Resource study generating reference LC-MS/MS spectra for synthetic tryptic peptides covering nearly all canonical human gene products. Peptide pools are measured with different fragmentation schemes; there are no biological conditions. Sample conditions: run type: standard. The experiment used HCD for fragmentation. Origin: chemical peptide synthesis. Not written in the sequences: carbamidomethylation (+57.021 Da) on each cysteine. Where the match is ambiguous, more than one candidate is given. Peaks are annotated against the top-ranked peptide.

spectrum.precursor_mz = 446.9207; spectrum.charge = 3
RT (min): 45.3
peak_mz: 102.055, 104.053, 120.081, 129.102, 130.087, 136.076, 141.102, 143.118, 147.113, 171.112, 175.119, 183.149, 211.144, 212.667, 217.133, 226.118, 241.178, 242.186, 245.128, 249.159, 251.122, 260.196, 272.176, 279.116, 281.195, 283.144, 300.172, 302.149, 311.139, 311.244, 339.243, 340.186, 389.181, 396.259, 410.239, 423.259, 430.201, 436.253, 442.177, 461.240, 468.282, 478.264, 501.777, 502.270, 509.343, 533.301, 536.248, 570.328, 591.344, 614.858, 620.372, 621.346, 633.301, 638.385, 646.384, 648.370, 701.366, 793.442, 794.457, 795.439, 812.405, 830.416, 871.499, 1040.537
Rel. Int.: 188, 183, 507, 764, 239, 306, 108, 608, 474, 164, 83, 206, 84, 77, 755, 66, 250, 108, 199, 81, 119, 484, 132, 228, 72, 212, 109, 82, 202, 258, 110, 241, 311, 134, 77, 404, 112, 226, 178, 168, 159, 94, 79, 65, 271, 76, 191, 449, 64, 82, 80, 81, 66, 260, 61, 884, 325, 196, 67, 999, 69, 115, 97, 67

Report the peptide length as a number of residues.
Residue count: 11.

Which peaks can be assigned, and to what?
m/z 147.113: y1 +K
m/z 260.196: y2 +L
m/z 423.259: y3 +Y
m/z 570.328: y4 +F
m/z 701.366: y5 +M
m/z 830.416: y6 +E
m/z 1040.537: y8 +PI
m/z 171.112: b2 +GL
m/z 396.259: b4 +KP
m/z 509.343: b5 +I
m/z 638.385: b6 +E
m/z 129.102: y1-H2O
m/z 130.087: y1-NH3
m/z 242.186: y2-H2O
m/z 812.405: y6-H2O
m/z 281.195: b3-H2O
m/z 141.102: b3-H2O++
m/z 620.372: b6-H2O
m/z 143.118: a2
m/z 340.186: internal PIE
m/z 442.177: internal MFY
m/z 468.282: internal KPIE
m/z 102.055: Imm-E
m/z 104.053: Imm-M
m/z 120.081: Imm-F
m/z 136.076: Imm-Y

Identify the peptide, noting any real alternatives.
* GLKPIEMFYLK, probability 0.99

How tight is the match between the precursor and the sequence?
With a calculated m/z of 446.9212, the error comes to -1.1 ppm.

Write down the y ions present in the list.
y1, y2, y3, y4, y5, y6 and y8.